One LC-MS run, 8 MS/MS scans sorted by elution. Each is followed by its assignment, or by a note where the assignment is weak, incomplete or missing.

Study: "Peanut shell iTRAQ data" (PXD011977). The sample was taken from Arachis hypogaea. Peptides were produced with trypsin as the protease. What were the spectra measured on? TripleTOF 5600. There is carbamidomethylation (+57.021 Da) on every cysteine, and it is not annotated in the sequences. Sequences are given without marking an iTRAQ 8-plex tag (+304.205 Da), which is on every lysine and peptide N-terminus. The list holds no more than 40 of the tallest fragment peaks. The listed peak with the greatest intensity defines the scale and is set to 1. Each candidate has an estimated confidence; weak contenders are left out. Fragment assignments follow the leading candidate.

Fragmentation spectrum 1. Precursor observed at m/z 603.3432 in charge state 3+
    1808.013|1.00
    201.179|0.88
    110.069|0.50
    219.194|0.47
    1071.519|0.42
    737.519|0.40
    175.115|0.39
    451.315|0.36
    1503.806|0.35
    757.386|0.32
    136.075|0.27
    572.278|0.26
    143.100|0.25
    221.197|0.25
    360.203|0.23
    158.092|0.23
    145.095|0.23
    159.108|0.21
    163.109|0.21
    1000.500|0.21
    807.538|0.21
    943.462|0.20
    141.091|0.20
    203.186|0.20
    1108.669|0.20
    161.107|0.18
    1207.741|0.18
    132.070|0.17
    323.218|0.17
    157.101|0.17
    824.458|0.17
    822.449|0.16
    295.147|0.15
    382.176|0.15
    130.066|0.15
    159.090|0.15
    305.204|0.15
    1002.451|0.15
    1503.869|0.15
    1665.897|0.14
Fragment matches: y7 = 757.39 | y8 = 943.46 | y10 = 1071.52 | b1 = 737.52 | b5 = 1108.67 | b6 = 1207.74 | y1-NH3 = 158.09 | y2-NH3 = 295.15 | y3-NH3 = 382.18 | immonium H = 110.07 | immonium W = 159.09
Suggested sequence: KAGWGVMASHR [almost certain, 99%]

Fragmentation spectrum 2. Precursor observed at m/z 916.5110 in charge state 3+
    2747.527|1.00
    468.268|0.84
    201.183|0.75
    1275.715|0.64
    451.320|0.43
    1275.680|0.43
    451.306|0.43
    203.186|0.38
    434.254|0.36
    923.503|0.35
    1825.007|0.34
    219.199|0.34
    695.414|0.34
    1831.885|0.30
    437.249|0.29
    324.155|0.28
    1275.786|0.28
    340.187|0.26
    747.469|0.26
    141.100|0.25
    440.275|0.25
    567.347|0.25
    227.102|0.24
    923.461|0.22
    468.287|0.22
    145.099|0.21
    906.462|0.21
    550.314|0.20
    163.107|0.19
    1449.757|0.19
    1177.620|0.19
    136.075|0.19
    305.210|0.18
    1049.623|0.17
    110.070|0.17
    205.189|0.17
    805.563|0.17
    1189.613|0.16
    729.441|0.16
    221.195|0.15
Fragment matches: y1 = 451.32 | y4 = 805.56 | y6 = 1049.62 | y8 = 1275.72 | y13 = 1825.01 | b1 = 468.27 | b2 = 567.35 | b3 = 695.41 | b5 = 923.50 | b5-NH3 = 906.46 | a1 = 440.28 | prec = 2747.53 | PPE internal = 324.16 | PEL internal = 340.19 | immonium Y = 136.08
Suggested sequence: YVQNNPPELIPEEDRVVK [highly likely, 90%]

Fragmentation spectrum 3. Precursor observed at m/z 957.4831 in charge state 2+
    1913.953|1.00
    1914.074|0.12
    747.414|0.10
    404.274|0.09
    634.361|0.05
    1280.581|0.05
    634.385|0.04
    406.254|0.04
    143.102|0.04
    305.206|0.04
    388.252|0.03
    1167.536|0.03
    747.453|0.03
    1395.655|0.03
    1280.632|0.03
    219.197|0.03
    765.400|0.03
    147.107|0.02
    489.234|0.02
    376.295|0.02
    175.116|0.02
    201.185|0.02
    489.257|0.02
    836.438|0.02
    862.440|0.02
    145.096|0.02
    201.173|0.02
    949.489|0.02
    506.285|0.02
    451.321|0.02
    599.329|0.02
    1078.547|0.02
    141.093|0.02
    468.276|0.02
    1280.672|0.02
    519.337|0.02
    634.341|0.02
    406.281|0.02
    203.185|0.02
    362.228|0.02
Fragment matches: y1 = 175.12 | y7 = 747.41 | y8 = 862.44 | y12 = 1280.58 | b1 = 406.25 | b2 = 519.34 | b3 = 634.36 | b4 = 765.40 | b5 = 836.44 | b8 = 1167.54 | b9 = 1280.63 | y4-NH3 = 489.23 | tag ion = 305.21
Suggested sequence: TLDMASEDLGAPAYR [almost certain, 99%]

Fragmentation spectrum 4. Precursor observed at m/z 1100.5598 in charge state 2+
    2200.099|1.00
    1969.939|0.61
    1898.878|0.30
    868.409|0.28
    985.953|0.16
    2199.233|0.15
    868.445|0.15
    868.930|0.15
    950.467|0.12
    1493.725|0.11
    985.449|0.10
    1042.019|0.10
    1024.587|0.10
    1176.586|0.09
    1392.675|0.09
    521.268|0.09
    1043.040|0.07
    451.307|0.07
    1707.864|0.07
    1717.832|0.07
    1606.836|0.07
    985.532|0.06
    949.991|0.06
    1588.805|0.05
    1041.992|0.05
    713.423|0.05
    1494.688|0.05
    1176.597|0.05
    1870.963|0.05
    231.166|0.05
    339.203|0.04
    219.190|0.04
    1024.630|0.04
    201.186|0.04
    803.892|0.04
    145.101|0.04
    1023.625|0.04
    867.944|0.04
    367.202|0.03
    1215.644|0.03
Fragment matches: y2 = 231.17 | b7 = 1176.60 | b9 = 1392.68 | b10 = 1493.73 | b11++ = 803.89 | b12++ = 868.41 | b13 = 1898.88 | b14 = 1969.94 | b15++ = 1042.02 | b11-H2O = 1588.81 | b12-H2O = 1717.83 | prec = 2200.10
Suggested sequence: STWRPEDSETLEYAIV [almost certain, 99%]

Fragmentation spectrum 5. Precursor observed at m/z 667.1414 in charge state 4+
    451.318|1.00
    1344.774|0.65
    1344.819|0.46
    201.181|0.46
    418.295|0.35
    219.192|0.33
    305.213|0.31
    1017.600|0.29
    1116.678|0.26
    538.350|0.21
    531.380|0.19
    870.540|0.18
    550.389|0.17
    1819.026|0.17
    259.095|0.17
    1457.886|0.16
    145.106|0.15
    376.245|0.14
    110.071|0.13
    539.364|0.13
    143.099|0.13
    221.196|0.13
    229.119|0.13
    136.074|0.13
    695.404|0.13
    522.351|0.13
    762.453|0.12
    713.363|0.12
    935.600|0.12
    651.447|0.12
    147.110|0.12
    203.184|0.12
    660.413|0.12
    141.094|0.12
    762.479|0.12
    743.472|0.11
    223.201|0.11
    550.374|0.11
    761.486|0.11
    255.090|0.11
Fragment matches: y1 = 451.32 | y2 = 550.39 | b5 = 870.54 | b6 = 1017.60 | b7 = 1116.68 | b9 = 1344.77 | b10 = 1457.89 | tag ion = 305.21
Suggested sequence: RQPALFVIDITSGDVQAVK [highly likely, 90%]

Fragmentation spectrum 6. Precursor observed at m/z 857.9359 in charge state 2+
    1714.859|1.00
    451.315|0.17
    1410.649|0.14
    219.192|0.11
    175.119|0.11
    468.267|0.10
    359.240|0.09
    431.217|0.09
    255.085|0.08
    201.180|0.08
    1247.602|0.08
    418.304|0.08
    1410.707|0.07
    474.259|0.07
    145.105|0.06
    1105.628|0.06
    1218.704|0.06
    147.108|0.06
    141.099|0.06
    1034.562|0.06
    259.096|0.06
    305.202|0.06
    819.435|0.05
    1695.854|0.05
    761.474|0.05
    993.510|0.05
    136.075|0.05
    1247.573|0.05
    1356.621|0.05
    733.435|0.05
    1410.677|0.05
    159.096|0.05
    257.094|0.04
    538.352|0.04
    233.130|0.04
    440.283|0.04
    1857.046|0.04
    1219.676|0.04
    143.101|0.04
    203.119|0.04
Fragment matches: y1 = 175.12 | y3 = 359.24 | y4 = 474.26 | y11 = 1247.60 | b1 = 468.27 | b9 = 1356.62 | a1 = 440.28 | prec = 1714.86 | immonium Y = 136.08
Suggested sequence: YGLEEMVDDAIR [highly likely, 90%]

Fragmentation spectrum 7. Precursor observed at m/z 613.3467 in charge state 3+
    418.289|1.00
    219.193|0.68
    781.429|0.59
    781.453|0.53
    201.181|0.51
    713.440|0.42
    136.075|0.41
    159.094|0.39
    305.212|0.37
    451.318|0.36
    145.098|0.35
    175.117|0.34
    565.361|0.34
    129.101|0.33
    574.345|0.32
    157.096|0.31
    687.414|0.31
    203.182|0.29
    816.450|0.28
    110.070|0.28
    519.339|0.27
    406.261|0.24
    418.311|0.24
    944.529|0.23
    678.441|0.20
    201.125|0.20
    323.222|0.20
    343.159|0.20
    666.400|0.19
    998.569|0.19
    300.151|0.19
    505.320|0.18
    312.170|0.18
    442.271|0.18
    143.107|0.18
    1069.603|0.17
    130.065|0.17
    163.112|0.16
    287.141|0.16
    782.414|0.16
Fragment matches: y1 = 175.12 | y6 = 687.41 | y7 = 816.45 | y8 = 944.53 | b1 = 406.26 | b2 = 519.34 | b3 = 666.40 | b4 = 781.43 | tag ion = 305.21
Suggested sequence: TLFDLQEISAQIR [almost certain, 99%]

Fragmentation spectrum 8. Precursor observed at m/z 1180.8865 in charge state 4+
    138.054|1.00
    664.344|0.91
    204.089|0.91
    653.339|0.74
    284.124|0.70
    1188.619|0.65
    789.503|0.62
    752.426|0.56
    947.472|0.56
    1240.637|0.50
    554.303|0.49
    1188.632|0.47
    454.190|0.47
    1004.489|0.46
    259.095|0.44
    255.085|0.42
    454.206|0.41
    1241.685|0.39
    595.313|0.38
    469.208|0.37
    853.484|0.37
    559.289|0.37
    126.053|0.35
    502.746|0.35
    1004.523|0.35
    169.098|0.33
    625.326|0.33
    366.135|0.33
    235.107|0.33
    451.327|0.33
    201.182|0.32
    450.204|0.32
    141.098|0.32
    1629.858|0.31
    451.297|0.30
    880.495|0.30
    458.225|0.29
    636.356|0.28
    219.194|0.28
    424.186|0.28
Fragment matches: y1 = 451.33 | y5 = 789.50 | b5 = 752.43 | b7 = 880.50 | y20-NH3++ = 1188.63
Suggested sequence: GGYAVGAFNVYNLEGVEAVISAAEEEQSPAILQIHPGALK [about even, 60%]